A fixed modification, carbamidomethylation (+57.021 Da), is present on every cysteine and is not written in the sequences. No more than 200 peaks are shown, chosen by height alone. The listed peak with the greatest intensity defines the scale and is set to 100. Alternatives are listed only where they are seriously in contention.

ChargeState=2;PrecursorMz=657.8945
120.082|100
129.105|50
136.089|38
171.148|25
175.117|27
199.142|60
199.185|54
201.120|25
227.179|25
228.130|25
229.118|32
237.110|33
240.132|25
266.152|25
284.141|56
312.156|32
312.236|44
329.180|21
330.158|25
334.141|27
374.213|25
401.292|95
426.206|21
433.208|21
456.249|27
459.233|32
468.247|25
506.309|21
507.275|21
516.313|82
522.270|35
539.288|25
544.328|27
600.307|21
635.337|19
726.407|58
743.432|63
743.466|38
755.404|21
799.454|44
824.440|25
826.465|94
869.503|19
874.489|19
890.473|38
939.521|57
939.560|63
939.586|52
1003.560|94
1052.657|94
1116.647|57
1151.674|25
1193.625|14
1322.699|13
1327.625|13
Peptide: VVILM(+15.99)NIDLLR
Match confidence: 99%
PTMs: oxidation on M5 | Theoretical neutral mass: 1313.7741 Da | Intensity explained: 32% | Protein's organism: Mus musculus | Order taken from the database: N6-I7
Peak assignments:
- 171.148: a2
- 175.117: y1
- 199.142: b2
- 374.213: internal ILM(+15.99)
- 401.292: y3
- 516.313: y4
- 726.407: y6-17
- 743.432: y6
- 890.473: y7
- 939.560: y8-64
- 1003.560: y8
- 1116.647: y9

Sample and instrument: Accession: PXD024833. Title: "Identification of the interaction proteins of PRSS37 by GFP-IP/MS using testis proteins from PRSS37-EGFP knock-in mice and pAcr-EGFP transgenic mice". The biological source of the sample is Mus musculus. Peptides were generated by digestion with trypsin. Instrument = TripleTOF 5600.